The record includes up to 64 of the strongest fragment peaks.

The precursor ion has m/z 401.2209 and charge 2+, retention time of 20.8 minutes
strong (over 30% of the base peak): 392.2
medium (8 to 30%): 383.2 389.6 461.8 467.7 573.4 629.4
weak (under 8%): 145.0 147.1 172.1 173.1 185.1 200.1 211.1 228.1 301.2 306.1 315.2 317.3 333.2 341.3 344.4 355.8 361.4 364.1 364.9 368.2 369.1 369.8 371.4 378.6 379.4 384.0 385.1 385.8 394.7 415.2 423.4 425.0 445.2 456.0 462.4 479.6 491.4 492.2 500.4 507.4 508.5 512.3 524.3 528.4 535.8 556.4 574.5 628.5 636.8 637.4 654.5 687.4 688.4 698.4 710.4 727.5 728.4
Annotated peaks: y(3) +TER(+10) = 415.2, y(4) +I = 528.4, y(5) +T = 629.4, b(2) +TA = 173.1, precursor-H2O^2 = 392.2
Matches:
  TATITER(+10), good, 90%
Mods: a heavy SILAC label on R7 | Molecular formula: C26[13C]6H58N6[15N]4O13 | Calculated mass: 800.4268 Da | Precursor mass error: +0.6 ppm | Matched intensity: 37% | Backbone bonds with an ion: 3 of 6 | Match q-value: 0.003 | Precursor neutral mass: 800.427 Da

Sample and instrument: Biological source: Staphylococcus aureus subsp. aureus str. Newman. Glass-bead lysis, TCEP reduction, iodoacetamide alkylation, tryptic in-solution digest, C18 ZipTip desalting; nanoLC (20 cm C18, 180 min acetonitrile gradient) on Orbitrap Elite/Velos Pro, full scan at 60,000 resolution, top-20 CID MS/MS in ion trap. Cleavage enzyme: trypsin. Fragmentation | CID. Fragment m/z values are accurate only to about 0.5.